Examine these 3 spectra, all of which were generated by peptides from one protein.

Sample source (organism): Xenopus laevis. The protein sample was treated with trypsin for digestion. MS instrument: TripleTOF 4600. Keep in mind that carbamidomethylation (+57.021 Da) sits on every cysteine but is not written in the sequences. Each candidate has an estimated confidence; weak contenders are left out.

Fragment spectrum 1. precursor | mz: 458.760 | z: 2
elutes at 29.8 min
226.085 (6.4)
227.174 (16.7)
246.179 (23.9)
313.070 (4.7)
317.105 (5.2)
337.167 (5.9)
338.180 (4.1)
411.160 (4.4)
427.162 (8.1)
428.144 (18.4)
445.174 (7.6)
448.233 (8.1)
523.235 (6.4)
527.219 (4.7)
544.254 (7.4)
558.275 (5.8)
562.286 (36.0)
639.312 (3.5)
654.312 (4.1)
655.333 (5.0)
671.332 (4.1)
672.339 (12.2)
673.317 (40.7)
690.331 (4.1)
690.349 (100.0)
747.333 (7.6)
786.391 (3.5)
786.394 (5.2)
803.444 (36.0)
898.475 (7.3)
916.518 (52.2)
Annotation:
ion	m/z
b2	227.174
y2	246.179
int NSD	317.105
y6-NH3 2+	337.167
y4	448.233
y5	562.286
b6-NH3	654.312
b6	671.332
y6-H2O	672.339
y6-NH3	673.317
y6	690.349
y7-NH3	786.394
Sequences that fit: {"LLQNSDVK": "confident"}

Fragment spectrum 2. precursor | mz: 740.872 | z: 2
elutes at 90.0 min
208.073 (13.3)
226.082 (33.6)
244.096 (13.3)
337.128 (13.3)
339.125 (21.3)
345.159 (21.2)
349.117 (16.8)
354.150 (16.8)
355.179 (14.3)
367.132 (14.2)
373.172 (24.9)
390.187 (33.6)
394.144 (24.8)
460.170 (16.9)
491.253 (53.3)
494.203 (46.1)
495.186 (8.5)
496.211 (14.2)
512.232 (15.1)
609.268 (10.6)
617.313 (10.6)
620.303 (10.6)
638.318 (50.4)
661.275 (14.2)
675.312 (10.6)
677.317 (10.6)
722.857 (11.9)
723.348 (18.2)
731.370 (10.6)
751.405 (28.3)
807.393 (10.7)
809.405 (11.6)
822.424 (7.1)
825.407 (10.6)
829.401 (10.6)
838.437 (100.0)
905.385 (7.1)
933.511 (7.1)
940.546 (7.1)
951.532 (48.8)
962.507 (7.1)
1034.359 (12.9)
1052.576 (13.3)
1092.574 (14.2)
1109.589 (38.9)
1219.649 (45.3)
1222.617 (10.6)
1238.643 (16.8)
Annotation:
ion	m/z
b2-H2O	226.082
b2	244.096
b3-H2O	354.150
y3-NH3	373.172
y4	491.253
y5-H2O	620.303
y5	638.318
y6	751.405
b8-H2O	825.407
y7	838.437
y8-H2O	933.511
y8	951.532
y9	1052.576
y10-NH3	1092.574
y10	1109.589
y11-H2O	1219.649
Sequences that fit: {"ENQGTLSLFTNEK": "confident"}

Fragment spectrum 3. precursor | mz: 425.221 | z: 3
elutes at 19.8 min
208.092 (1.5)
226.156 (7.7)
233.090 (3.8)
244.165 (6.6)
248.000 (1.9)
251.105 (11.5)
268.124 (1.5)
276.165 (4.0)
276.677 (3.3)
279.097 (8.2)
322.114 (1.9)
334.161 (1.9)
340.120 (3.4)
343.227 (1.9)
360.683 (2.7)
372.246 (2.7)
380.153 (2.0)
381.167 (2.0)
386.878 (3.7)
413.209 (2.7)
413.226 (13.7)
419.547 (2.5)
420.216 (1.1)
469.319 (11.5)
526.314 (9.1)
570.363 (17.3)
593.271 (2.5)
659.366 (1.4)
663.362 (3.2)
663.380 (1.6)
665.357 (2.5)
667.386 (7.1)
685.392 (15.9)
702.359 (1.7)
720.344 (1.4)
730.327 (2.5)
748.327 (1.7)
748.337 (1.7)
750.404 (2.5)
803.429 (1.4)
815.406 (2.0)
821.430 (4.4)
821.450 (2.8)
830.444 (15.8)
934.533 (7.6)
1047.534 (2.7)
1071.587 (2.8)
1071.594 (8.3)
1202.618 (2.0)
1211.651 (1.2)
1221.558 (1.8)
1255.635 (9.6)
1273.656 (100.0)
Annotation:
ion	m/z
y2	276.165
b3-H2O	322.114
b3	340.120
y10 3+	386.878
y3	413.226
precursor-NH3 3+	419.547
y4	526.314
b6-H2O	593.271
y5	663.362
a7	720.344
b7-H2O	730.327
b7	748.337
y6	750.404
y7-H2O	803.429
y7	821.430
y8	934.533
y9	1071.587
Sequences that fit: {"DSHIASHLHTR": "confident"}

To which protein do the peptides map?
Aminomethyltransferase (amt.L, Q0IH11).

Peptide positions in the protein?
DSHIASHLHTR (64-74), ENQGTLSLFTNEK (112-124), LLQNSDVK (248-255).

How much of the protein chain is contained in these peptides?
32/404 residues (8%).